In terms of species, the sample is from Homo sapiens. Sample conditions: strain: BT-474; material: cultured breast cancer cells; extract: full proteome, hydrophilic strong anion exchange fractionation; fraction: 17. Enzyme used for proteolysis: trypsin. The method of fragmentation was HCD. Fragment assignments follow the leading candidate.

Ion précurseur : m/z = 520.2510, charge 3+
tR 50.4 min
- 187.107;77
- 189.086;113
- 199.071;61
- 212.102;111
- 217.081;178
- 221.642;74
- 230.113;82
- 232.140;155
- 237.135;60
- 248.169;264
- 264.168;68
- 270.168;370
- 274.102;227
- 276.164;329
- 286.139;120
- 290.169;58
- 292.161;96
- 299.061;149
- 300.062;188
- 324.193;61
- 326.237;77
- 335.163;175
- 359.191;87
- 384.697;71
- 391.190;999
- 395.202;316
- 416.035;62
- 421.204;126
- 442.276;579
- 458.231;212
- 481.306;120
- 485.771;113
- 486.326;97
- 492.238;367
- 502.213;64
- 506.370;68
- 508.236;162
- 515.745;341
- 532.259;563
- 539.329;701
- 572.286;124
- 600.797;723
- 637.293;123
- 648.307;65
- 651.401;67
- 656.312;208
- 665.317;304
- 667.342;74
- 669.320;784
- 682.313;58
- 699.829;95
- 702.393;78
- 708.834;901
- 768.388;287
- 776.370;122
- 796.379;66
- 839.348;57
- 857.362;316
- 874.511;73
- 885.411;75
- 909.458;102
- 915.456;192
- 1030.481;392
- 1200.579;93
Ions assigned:
| m/z | ion |
|---|---|
| 708.83 | y(12)^2 |
| 669.32 | y(5) |
| 600.80 | y(10)^2 |
| 532.26 | y(4) |
| 1030.48 | y(8) |
| 515.75 | y(8)^2 |
| 395.20 | y(3) |
| 665.32 | y(11)^2 |
| 768.39 | y(6) |
| 274.10 | SEG internal |
| 458.23 | y(7)^2 |
| 656.31 | y(11)-H2O^2 |
| 915.46 | y(7) |
| 217.08 | SE internal |
| 335.16 | y(5)^2 |
| 232.14 | y(2) |
| 572.29 | y(9)^2 |
| 286.14 | GID internal |
| 189.09 | SE-CO internal |
| 212.10 | b(2)-H2O |
| 699.83 | y(12)-H2O^2 |
| 1200.58 | y(10) |
| 230.11 | b(2) |
| 384.70 | y(6)^2 |
| 199.07 | SE-H2O internal |
| 237.14 | VH internal |
Match: (carb)-VSEGIDFVHHYGR
ID confidence: confident
Could also be: none
Modified residues: carbamylation on the N-terminus | Calculated mass: 1557.7324 Da | From protein: General transcription and DNA repair factor IIH helicase subunit XPD (ERCC2, P18074) | Location: 604-616 | Taxon: Homo sapiens | Stretches of unproven order: G12-R13